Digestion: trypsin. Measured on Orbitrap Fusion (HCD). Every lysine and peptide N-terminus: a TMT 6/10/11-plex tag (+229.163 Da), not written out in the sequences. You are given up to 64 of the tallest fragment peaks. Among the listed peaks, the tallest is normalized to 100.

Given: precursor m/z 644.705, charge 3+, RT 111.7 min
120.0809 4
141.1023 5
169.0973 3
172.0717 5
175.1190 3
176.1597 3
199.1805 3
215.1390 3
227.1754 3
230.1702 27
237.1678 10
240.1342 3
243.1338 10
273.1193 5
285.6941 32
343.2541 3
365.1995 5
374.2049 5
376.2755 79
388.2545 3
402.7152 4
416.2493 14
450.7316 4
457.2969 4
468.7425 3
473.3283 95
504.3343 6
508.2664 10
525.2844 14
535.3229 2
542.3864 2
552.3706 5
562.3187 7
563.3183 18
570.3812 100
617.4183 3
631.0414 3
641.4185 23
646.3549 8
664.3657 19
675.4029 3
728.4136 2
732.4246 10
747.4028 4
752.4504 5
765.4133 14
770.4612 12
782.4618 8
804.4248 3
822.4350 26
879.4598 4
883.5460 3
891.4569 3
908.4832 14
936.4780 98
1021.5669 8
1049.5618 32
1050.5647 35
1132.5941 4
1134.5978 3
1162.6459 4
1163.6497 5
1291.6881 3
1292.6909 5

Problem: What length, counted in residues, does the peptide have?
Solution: 13 amino acid residues.

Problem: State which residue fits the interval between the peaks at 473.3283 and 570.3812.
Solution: Delta = 97.0529; match: proline (P) (residue mass 97.0528).

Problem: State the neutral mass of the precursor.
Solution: 1931.093 Da, calculated as (m/z − 1.00728) × 3.

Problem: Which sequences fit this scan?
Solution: WFTTGNLLEAPPK
ID confidence: very strong

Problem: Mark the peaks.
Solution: y1 = 376.2755, y2 = 473.3283, y2 2+ = 237.1678, y3 = 570.3812, y3 2+ = 285.6941, y4 = 641.4185, y5 = 770.4612, y6 = 883.5460, b1 = 416.2493, b2 = 563.3183, b3 = 664.3657, b4 = 765.4133, b5 = 822.4350, b6 = 936.4780, b7 = 1049.5618, b8 = 1162.6459, b9 = 1291.6881, y3-H2O = 552.3706, y5-H2O = 752.4504, b3-H2O = 646.3549, b4-H2O = 747.4028, b5-H2O = 804.4248, a1 = 388.2545, a2 = 535.3229, a6 = 908.4832, a7 = 1021.5669, AP-CO internal = 141.1023, AP internal = 169.0973, GN internal = 172.0717, LL-CO internal = 199.1805, LE-CO internal = 215.1390, LL internal = 227.1754, LE internal = 243.1338, TGN internal = 273.1193, immonium F = 120.0809, cleaved tag = 230.1702, b7 isotope = 1050.5647, b8 isotope = 1163.6497

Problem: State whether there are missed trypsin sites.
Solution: No site was missed.